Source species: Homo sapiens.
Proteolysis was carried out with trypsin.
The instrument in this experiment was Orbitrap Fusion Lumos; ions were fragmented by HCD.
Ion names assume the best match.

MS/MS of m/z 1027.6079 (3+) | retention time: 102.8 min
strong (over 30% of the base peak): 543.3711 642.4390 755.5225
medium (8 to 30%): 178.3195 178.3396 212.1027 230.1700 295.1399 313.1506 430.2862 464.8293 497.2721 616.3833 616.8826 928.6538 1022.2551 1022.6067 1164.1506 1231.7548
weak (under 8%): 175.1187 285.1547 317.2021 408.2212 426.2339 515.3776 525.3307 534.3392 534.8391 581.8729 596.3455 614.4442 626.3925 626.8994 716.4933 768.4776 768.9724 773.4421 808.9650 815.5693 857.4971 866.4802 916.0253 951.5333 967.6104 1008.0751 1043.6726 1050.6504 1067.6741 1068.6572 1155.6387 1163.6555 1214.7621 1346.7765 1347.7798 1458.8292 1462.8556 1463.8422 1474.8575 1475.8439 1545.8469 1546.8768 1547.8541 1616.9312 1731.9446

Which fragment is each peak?
y1 175.1187 | y4 716.4933 | y5 815.5693 | y6 928.6538 | y6^2+ 464.8293 | y7 1043.6726 | y9 1231.7548 | y9^2+ 616.3833 | y10 1346.7765 | y11 1474.8575 | y12^2+ 773.4421 | y13 1616.9312 | y13^2+ 808.9650 | y20^2+ 1163.6555 | b1 317.2021 | b2 430.2862 | b3 543.3711 | b4 642.4390 | b5 755.5225 | b8 1067.6741 | b8-NH3 1050.6504 | a3 515.3776 | a4 614.4442 | int PN 212.1027 | int AVN 285.1547 | int PNT-H2O 295.1399 | int PNT 313.1506 | int IPNT 426.2339 | int PNTLA 497.2721 | whole tag 230.1700 | y9^2+ 13C 616.8826 | y10 13C 1347.7798

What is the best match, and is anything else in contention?
(+229.16)-SLLVIPNTLAVNAAQDSTDLVAK(+229.16)LR (high, 99%)